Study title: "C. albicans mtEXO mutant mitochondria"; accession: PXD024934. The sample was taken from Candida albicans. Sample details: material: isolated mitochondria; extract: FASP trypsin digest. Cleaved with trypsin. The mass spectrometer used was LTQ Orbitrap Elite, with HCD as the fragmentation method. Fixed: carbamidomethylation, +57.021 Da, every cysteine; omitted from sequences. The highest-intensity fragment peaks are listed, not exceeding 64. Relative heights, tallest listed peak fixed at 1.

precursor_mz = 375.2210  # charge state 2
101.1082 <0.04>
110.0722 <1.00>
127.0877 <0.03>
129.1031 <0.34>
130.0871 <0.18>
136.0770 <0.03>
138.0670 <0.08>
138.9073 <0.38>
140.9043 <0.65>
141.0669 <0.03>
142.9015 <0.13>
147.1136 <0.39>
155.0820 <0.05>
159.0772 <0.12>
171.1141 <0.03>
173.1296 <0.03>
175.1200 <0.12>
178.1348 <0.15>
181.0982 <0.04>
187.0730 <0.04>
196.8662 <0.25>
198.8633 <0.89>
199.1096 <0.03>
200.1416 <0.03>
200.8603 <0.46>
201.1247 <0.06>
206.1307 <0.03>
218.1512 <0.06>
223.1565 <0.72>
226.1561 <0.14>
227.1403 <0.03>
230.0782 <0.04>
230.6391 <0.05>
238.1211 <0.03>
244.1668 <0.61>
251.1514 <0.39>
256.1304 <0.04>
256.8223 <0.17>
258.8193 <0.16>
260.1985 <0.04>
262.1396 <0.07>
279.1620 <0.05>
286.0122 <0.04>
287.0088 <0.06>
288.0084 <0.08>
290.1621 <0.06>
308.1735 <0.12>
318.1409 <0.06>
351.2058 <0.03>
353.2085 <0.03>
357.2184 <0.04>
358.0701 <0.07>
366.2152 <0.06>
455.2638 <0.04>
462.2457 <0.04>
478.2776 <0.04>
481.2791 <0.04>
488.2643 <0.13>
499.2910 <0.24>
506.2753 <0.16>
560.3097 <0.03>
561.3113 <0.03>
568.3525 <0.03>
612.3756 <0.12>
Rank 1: HIGPTPK 99%
PTMs: none
Elemental formula: C34H56N10O9
Monoisotopic mass: 748.4232 Da
Bond coverage: 5 of 6
From protein: Glycine cleavage system P protein (GCV2, A0A1D8PE97)
Position in protein: 45-51
Protein's organism: Candida albicans
Precursor neutral mass: 748.427 Da
Stretches of unproven order: P4-T5
What each peak is:
101.1082 <0.04> K immonium
110.0722 <1.00> H immonium
127.0877 <0.03> GP-CO internal
129.1031 <0.34> y1-H2O
130.0871 <0.18> y1-NH3
136.0770 <0.03> ?
138.0670 <0.08> ?
138.9073 <0.38> ?
140.9043 <0.65> ?
141.0669 <0.03> ?
142.9015 <0.13> ?
147.1136 <0.39> y1
155.0820 <0.05> GP internal
159.0772 <0.12> ?
171.1141 <0.03> IG internal
173.1296 <0.03> ?
175.1200 <0.12> ?
178.1348 <0.15> ?
181.0982 <0.04> PT-H2O internal
187.0730 <0.04> ?
196.8662 <0.25> ?
198.8633 <0.89> ?
199.1096 <0.03> PT internal
200.1416 <0.03> ?
200.8603 <0.46> ?
201.1247 <0.06> ?
206.1307 <0.03> ?
218.1512 <0.06> ?
223.1565 <0.72> a2
226.1561 <0.14> y2-H2O
227.1403 <0.03> y2-NH3
230.0782 <0.04> ?
230.6391 <0.05> ?
238.1211 <0.03> GPT-H2O internal
244.1668 <0.61> y2
251.1514 <0.39> b2
256.1304 <0.04> GPT internal
256.8223 <0.17> ?
258.8193 <0.16> ?
260.1985 <0.04> ?
262.1396 <0.07> ?
279.1620 <0.05> ?
286.0122 <0.04> ?
287.0088 <0.06> ?
288.0084 <0.08> ?
290.1621 <0.06> b3-H2O
308.1735 <0.12> b3
318.1409 <0.06> ?
351.2058 <0.03> ?
353.2085 <0.03> ?
357.2184 <0.04> ?
358.0701 <0.07> ?
366.2152 <0.06> precursor-H2O++
455.2638 <0.04> ?
462.2457 <0.04> ?
478.2776 <0.04> a5
481.2791 <0.04> y5-H2O
488.2643 <0.13> b5-H2O
499.2910 <0.24> y5
506.2753 <0.16> b5
560.3097 <0.03> ?
561.3113 <0.03> ?
568.3525 <0.03> ?
612.3756 <0.12> y6